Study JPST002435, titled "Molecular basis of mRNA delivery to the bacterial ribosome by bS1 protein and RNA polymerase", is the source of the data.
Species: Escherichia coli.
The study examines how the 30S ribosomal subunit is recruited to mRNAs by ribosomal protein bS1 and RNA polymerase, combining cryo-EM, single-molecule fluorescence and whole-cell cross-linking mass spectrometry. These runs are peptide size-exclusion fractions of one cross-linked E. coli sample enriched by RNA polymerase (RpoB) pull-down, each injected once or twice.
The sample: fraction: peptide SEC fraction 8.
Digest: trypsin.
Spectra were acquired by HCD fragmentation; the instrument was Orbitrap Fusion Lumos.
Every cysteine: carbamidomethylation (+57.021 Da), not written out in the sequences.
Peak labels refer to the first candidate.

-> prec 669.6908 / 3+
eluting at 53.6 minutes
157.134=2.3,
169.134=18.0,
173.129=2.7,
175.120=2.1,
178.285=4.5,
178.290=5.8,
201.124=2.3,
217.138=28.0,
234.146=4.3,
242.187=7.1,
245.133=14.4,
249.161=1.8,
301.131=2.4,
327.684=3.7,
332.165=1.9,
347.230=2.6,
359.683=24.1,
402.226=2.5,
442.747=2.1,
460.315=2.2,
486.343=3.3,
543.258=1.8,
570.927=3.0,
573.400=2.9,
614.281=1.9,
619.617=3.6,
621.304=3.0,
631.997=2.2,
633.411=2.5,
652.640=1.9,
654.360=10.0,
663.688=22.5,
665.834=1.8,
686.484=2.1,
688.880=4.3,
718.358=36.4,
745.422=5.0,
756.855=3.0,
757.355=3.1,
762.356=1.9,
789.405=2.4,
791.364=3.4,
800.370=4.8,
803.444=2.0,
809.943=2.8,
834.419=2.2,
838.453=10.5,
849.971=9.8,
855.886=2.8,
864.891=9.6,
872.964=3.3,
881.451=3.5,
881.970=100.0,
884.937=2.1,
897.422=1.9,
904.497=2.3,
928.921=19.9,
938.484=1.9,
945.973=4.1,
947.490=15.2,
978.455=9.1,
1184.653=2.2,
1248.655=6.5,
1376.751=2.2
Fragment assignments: 234.146 is y2+; 347.230 is y3+; 460.315 is y4+; 573.400 is y5+; 686.484 is y6+; 1248.655 is y11+; 1376.751 is y12+; 688.880 is y12++; 745.422 is y13++; 809.943 is y14++; 838.453 is y15++; 881.970 is y16++; 947.490 is y17++; 631.997 is y17+++; 245.133 is b2+; 332.165 is b3+; 1184.653 is y11-CH4SO+; 849.971 is y16-CH4SO++; 872.964 is y16-H2O++; 938.484 is y17-H2O++; 217.138 is a2+; 663.688 is parent-H2O+++; 173.129 is int. LS-CO; 201.124 is int. LS; 242.187 is int. IK
Best match: LMSGEIKGDQDM(ox)ILLLSK
Estimated probability: 0.99
Also possible: none
Formula: C86H151N21O29S2 | Calculated monoisotopic mass: 2006.0428 Da | Precursor error: +3.9 ppm | Share of listed intensity explained: 54% | Cleavages seen: 12 of 17 | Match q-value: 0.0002 | Observed mass: 2006.051 Da | Residues the ladder does not order: G8-M12, S17-K18